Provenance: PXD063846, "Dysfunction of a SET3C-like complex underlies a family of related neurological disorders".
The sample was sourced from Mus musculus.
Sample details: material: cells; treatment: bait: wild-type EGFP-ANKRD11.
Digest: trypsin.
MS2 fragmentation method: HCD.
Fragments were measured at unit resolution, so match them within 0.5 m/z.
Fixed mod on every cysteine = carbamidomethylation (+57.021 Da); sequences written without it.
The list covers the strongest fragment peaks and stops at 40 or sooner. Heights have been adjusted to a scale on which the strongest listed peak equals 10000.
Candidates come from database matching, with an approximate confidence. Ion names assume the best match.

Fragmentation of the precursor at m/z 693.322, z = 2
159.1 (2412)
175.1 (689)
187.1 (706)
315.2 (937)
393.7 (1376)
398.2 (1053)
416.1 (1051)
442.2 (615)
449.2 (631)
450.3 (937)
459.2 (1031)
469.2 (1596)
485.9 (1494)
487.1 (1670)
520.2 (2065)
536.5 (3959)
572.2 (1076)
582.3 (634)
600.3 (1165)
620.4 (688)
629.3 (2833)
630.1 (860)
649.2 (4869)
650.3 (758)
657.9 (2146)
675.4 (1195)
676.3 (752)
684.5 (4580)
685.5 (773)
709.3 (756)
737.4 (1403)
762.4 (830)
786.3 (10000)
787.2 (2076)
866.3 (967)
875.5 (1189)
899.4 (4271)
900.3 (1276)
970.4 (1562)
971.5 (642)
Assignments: 175.1 is y1, 449.2 is y3, 520.2 is y4, 649.2 is y5, 786.3 is y6, 393.7 is y6²⁺, 899.4 is y7, 450.3 is y7²⁺, 970.4 is y8, 485.9 is y8²⁺, 536.5 is y9²⁺, 629.3 is y10²⁺, 657.9 is y11²⁺, 315.2 is b3, 416.1 is b4, 487.1 is b5, 600.3 is b6, 737.4 is b7, 866.3 is b8, 620.4 is y10-H2O²⁺, 398.2 is b4-H2O, 469.2 is b5-H2O, 582.3 is b6-H2O, 459.2 is a5, 572.2 is a6, 709.3 is a7, 684.5 is parent-H2O²⁺, 159.1 is imm(W), 650.3 is y5+i, 787.2 is y6+i, 900.3 is y7+i, 971.5 is y8+i
Putative peptide: AGWTALHEACNR 99%
Modified residues: only the fixed ones
Elemental formula: C58H88N20O18S
Calculated monoisotopic mass: 1384.6306 Da
Intensity explained: 90%
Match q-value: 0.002
Precursor neutral mass: 1384.629 Da
Order not fixed by the main ion series: C10-N11